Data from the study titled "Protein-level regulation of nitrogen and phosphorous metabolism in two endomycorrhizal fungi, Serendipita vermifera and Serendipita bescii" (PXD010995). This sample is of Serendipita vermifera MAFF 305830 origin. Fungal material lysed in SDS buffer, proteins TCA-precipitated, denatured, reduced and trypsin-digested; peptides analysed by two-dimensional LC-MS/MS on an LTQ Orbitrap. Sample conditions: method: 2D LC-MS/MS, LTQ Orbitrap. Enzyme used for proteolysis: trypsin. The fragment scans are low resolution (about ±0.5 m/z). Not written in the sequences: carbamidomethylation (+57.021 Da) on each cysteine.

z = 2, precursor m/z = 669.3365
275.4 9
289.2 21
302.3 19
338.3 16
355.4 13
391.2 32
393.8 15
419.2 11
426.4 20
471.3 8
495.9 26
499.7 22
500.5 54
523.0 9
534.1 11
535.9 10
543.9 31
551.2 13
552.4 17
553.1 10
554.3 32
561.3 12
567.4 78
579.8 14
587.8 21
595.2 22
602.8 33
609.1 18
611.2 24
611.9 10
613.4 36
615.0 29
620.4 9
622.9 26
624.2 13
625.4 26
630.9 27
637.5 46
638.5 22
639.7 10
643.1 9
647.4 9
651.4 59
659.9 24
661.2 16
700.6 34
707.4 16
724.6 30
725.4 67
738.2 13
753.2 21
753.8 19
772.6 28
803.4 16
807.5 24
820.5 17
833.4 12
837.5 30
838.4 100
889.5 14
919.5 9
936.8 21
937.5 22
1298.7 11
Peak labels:
m/z 289.2: y2
m/z 567.4: y4
m/z 725.4: y6
m/z 838.4: y7
m/z 937.5: y8
m/z 500.5: b5
m/z 613.4: b6
m/z 700.6: b7
m/z 620.4: y5-H2O
m/z 302.3: a3
What it could be: {"TDLAVLSAYN(deam)NR": "65%", "TDLAVLSAYNN(deam)R": "30%"}
Taxon: Serendipita vermifera
Neutral mass: 1336.658 Da